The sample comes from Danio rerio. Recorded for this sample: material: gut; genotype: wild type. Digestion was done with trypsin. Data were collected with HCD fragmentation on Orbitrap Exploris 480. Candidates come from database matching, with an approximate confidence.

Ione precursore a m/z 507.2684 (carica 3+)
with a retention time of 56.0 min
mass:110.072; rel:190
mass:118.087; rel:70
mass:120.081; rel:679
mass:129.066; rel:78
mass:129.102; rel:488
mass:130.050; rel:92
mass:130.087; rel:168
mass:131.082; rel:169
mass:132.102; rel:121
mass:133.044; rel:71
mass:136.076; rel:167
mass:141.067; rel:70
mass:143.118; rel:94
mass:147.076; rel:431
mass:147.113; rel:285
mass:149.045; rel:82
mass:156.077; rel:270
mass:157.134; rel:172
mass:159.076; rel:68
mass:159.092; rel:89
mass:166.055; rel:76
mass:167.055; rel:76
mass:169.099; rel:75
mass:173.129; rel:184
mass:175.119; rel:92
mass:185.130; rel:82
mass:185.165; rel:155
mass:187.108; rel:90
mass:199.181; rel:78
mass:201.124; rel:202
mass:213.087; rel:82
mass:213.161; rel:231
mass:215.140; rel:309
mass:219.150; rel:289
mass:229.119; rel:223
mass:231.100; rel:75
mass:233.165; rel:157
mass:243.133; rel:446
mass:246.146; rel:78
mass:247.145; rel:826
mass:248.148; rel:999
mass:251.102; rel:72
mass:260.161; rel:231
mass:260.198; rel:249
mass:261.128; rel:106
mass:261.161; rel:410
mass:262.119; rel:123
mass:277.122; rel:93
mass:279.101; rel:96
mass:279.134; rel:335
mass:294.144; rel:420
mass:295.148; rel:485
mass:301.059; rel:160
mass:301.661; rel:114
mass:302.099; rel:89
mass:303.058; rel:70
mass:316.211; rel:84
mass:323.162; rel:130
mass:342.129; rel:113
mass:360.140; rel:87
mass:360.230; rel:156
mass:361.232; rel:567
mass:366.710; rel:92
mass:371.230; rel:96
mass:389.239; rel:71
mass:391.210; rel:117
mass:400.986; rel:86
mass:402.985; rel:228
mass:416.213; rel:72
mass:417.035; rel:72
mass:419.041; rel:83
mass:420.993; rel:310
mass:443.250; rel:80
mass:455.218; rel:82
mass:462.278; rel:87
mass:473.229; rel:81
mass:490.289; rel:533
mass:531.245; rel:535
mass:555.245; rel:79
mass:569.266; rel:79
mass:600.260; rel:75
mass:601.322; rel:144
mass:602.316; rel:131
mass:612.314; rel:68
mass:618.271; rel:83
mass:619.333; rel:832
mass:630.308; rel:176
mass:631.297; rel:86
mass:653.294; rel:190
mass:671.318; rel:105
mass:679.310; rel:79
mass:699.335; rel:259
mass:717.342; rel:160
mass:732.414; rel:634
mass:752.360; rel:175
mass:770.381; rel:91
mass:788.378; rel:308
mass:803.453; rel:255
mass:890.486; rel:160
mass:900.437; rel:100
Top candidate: TKGEDVSALETELK (confidence 0.99)
Formula: C64H110N16O26
Theoretical neutral mass: 1518.7777 Da
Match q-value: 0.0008
Protein: Glutathione S-transferase omega (gsto1, Q6DHK5)
Taxon: Danio rerio
Marked peaks: 147.113 -> y1+, 260.198 -> y2+, 389.239 -> y3+, 490.289 -> y4+, 619.333 -> y5+, 732.414 -> y6+, 366.710 -> y6++, 803.453 -> y7+, 890.486 -> y8+, 416.213 -> b4+, 531.245 -> b5+, 630.308 -> b6+, 717.342 -> b7+, 788.378 -> b8+, 129.102 -> y1-H2O+, 130.087 -> y1-NH3+, 371.230 -> y3-H2O+, 601.322 -> y5-H2O+, 699.335 -> b7-H2O+, 770.381 -> b8-H2O+, 602.316 -> a6+, 302.099 -> internal GED, 342.129 -> internal ETE-H2O, 360.140 -> internal ETE, 473.229 -> internal LETE